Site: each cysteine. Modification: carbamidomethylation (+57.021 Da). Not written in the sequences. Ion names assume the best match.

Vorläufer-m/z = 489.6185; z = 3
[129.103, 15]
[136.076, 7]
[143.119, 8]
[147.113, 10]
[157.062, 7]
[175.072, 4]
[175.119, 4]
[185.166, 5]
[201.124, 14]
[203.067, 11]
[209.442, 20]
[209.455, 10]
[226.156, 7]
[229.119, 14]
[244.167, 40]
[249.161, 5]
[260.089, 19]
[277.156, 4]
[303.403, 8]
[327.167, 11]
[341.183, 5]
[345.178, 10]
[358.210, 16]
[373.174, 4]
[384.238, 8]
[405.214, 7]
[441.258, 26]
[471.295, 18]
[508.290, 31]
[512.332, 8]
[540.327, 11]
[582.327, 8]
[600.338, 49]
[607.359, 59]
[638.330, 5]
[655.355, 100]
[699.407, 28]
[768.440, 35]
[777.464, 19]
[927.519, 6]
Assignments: 147.113 [y(1)]; 244.167 [y(2)]; 358.210 [y(3)]; 471.295 [y(4)]; 600.338 [y(5)]; 699.407 [y(6)]; 927.519 [y(8)]; 384.238 [b(3)]; 441.258 [b(4)]; 540.327 [b(5)]; 655.355 [b(6)]; 768.440 [b(7)]; 129.103 [y(1)-18]; 226.156 [y(2)-18]; 341.183 [y(3)-17]; 582.327 [y(5)-18]; 638.330 [b(6)-17]; 512.332 [a(5)]; 201.124 [internal-DL-28]; 229.119 [internal-DL]
Candidate sequences:
1. RVQGVDLVEINPK (confidence 99%)
Modifications: none
Chemical formula: C64H111N19O20
Monoisotopic mass: 1465.8253 Da
Precursor error: +5.7 ppm
Cleavages seen: 10 of 12
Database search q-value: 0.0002
Source protein: Arginase (Arg, O76895)
Location: 298-310
Taxon: Drosophila melanogaster
Residues whose order the peaks leave open: R1-Q3
Probable co-eluting peptide: SDGIVGLYR (2+), giving 175.119 [y(1)]; 203.067 [b(2)]; 260.089 [b(3)]; 373.174 [b(4)]; 508.290 [y(4)]; 607.359 [y(5)]; 777.464 [y(7)]

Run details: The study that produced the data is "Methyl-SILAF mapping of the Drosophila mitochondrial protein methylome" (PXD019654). The sample originates from Drosophila melanogaster. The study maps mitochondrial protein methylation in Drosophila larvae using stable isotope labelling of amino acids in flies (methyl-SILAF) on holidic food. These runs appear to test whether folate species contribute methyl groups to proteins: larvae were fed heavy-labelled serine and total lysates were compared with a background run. Peptides were produced with trypsin as the protease. Fragment ions were generated by HCD.